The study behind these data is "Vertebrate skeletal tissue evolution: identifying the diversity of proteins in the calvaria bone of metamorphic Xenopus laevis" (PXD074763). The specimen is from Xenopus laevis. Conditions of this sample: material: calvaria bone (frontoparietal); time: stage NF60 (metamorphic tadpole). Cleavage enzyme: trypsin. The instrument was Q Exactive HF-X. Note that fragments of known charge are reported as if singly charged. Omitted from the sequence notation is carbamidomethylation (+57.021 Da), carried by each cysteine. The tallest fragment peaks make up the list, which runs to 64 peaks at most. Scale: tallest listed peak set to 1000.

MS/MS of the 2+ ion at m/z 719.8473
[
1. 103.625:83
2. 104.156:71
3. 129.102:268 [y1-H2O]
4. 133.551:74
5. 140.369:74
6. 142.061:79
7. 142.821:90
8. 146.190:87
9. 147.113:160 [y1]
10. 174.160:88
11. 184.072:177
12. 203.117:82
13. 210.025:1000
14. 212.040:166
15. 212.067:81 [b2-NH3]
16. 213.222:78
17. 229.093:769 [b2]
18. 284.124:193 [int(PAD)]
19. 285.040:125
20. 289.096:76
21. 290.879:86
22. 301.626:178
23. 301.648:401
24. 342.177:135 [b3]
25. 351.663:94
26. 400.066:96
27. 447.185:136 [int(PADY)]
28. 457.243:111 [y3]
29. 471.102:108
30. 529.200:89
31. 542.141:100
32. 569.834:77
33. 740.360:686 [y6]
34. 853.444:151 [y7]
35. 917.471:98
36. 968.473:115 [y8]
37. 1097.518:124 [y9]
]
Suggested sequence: NNIEDIPADYFK (0.99)
Modified residues: none
Chemical formula: C65H95N15O22
Theoretical neutral mass: 1437.6776 Da
Intensity explained: 44%
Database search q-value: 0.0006
Protein match: LRRNT domain-containing protein (prelp.S, A0A974HVP4)
Protein's organism: Xenopus laevis
Observed mass: 1437.680 Da
Order not shown by the fragments: P7-D9, Y10-F11